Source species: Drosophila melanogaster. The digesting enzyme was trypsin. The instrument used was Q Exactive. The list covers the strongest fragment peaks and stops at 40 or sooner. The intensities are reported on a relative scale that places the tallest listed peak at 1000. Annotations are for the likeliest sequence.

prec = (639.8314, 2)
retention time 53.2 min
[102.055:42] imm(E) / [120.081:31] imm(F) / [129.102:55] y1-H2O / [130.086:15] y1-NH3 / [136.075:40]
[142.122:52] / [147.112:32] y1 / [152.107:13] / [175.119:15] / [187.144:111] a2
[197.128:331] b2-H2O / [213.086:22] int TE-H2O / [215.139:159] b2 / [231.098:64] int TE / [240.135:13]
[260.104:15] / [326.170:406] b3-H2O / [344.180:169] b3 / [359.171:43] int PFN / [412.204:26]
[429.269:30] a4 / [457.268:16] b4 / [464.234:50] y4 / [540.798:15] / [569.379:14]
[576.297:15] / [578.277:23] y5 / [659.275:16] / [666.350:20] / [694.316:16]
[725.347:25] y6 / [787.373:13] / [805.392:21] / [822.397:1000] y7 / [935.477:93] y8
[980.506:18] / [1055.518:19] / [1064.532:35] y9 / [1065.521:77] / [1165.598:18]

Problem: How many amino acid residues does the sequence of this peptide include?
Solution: Its length is 11 residues.

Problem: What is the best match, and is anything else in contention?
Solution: LTEIPFNSTEK (99%)